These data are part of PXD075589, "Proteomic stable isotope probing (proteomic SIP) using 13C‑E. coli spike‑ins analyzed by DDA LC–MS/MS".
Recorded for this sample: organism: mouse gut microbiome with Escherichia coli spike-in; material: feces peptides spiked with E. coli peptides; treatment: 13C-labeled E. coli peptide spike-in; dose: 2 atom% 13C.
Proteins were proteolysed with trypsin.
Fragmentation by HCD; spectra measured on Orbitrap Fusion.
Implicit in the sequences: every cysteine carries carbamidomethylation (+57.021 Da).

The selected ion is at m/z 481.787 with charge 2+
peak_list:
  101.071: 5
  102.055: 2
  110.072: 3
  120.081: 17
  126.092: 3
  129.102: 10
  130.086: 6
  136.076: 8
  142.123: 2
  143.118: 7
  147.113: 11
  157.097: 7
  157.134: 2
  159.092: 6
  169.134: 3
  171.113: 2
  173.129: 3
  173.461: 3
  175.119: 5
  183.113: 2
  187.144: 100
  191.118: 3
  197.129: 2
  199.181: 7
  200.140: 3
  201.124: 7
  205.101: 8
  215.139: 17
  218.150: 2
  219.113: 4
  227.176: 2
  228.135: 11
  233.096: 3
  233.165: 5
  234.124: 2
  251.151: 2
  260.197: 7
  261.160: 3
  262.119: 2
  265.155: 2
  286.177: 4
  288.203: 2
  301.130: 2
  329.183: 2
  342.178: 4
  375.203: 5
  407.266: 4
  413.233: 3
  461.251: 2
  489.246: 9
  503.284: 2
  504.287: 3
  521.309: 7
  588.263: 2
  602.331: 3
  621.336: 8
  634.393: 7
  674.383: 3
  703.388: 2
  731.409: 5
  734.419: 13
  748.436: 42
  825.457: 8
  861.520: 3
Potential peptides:
#1 TLNLNFIK (0.99)
Mods: none | Formula: C45H75N11O12 | Backbone bonds with an ion: 7 of 7 | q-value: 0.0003 | Measured neutral mass: 961.559 Da
Assignments: y1 (147.113), y2 (260.197), y3 (407.266), y4 (521.309), y4^2+ (261.160), y5 (634.393), y6 (748.436), y7 (861.520), b2 (215.139), b3 (329.183), y1-18 (129.102), y1-17 (130.086), y4-17 (504.287), y6-17 (731.409), b2-18 (197.129), a2 (187.144), internal LN-28 (200.140), internal LN (228.135), internal NF-28 (234.124), internal NF (262.119), internal NLN (342.178), internal LNF (375.203), internal NLNF (489.246), imm F (120.081)